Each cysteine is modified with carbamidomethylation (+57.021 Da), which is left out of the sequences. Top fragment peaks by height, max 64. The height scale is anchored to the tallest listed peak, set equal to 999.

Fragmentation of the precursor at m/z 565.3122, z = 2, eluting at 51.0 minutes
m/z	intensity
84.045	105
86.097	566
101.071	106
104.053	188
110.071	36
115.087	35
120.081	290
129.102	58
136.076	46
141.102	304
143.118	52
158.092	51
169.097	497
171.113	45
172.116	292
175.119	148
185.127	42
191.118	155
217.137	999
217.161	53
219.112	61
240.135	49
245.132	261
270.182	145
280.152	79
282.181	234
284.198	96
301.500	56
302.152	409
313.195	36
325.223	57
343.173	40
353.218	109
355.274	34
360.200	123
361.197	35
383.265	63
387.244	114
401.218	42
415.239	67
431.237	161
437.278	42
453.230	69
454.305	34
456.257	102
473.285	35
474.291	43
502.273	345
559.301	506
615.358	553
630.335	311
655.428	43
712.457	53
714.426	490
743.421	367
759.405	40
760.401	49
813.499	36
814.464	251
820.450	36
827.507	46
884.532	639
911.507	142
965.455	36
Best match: FAPALAPWTR
Assignment confidence: 99%
PTMs: none | Calculated monoisotopic mass: 1128.6080 Da | Mass error: +1.6 ppm | Explained intensity: 32% | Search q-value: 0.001 | Residues the ladder does not order: F1-A2, P7-T9
Fragment assignments: [(86.097, "imm L/I"), (120.081, "imm F"), (158.092, "y1-NH3+"), (175.119, "y1+"), (191.118, "a2+"), (219.112, "b2+"), (240.135, "int(APA)"), (282.181, "int(PAL)"), (353.218, "int(APAL)"), (456.257, "y8++"), (559.301, "y4+"), (630.335, "y5+"), (743.421, "y6+"), (814.464, "y7+"), (911.507, "y8+")]

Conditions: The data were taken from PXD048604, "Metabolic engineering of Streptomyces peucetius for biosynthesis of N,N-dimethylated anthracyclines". Sample source (organism): Streptomyces peucetius subsp. caesius. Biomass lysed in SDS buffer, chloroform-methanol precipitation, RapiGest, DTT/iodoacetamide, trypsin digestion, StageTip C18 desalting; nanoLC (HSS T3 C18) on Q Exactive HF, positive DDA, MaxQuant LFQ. Digestion protease: trypsin. Which instrument and fragmentation? Q Exactive HF and HCD.